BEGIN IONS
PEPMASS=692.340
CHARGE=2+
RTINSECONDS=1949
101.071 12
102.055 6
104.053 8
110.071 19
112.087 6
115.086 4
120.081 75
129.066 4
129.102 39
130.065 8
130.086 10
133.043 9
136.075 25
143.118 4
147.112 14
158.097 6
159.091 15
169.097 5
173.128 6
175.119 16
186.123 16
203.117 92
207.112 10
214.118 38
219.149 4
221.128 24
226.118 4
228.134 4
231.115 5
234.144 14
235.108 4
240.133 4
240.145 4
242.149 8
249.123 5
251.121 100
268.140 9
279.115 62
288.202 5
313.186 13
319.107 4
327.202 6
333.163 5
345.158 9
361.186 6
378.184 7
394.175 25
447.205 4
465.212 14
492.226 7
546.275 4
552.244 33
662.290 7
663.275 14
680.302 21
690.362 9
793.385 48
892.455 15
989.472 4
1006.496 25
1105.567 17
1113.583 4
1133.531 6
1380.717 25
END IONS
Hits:
1. FMVNVLQSAC[+57.0215]SK, probability 0.99
Mods: carbamidomethylation on C10; Chemical formula: C59H98N16O18S2; Theoretical neutral mass: 1382.6686 Da; Intensity explained: 66%; Bonds covered: 10 of 11; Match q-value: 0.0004; Protein's organism: Plasmodium falciparum
Fragment assignments:
mz,ion
147.112,y1
234.144,y2
394.175,y3
465.212,y4
552.244,y5
680.302,y6
793.385,y7
892.455,y8
1006.496,y9
1105.567,y10
279.115,b2
378.184,b3
492.226,b4
129.102,y1-H2O
130.086,y1-NH3
447.205,y4-H2O
662.290,y6-H2O
663.275,y6-NH3
989.472,y9-NH3
251.121,a2
186.123,int(VN-CO)
214.118,int(VN)
231.115,int(MV)
242.149,int(LQ)
313.186,int(VNV)
319.107,int(SAC[+57.0215])
327.202,int(NVL)
345.158,int(MVN)
101.071,Imm-Q
104.053,Imm-M
120.081,Imm-F
133.043,Imm-C(cam)

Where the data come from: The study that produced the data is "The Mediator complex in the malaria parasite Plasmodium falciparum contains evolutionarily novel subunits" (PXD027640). The sample under study is from Plasmodium falciparum 3D7. Sample conditions: strain: 3D7; genotype: PfMed31 HA-tagged; treatment: bait: PfMed31-HA. Peptides were produced with trypsin as the protease. Measured on Q Exactive.